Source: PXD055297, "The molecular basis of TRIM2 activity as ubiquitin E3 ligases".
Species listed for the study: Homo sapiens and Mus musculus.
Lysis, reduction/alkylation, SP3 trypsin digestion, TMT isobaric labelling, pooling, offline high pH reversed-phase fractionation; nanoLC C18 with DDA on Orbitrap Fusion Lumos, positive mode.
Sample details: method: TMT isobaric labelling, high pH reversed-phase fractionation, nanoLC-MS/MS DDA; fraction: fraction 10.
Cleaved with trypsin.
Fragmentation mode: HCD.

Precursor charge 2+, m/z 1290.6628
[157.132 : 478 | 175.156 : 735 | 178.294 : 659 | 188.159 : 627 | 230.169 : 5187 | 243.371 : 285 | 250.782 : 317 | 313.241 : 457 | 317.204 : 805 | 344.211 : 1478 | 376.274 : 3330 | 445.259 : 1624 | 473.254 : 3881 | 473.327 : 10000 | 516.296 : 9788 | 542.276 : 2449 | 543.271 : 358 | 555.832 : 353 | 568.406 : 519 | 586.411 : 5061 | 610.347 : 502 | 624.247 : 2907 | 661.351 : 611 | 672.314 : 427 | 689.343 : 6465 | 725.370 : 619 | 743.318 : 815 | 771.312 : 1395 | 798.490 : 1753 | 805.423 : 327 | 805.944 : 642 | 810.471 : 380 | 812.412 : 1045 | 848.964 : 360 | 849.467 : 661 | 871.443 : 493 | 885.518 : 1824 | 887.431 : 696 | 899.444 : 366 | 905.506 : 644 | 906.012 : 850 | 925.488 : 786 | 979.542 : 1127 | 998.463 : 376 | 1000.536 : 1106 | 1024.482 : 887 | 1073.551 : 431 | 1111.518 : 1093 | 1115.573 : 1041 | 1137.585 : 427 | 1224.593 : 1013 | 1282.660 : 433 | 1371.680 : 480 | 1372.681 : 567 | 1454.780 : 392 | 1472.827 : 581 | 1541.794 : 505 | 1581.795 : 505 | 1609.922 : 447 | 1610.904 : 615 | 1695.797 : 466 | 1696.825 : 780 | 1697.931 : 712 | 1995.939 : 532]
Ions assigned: tag ion (230.169), b1 (344.211), y1 (376.274), a2 (445.259), b2 (473.254), y2 (473.327), y3 (586.411), internal HK[+229.1629]D (610.347), b3 (624.247), internal HK[+229.1629]DD (725.370), a4 (743.318), b4 (771.312), y5 (798.490), y11 2+ (848.964), y11 2+ isotope (849.467), y6 (885.518), y12 2+ (905.506), y12 2+ isotope (906.012), y8 (1115.573), y9 (1472.827), b10 (1695.797)
Proposed peptides:
- [+229.1629]-NEC[+47.9847]FLSHK[+229.1629]DDSPDLPK[+229.1629] (0.90)
Modifications: a TMT 6/10/11-plex tag on the N-terminus, trioxidation on C3, a TMT 6/10/11-plex tag on K8 and a TMT 6/10/11-plex tag on K16 | Formula: C103[13C]12H181N24[15N]3O37S | Monoisotopic mass: 2579.3146 Da | Precursor error: -1.4 ppm | Matched intensity: 51% | Backbone bonds with an ion: 12 of 15 | Organism: Bos taurus | Observed mass: 2579.311 Da | Residues the ladder does not order: S6-H7, P12-D13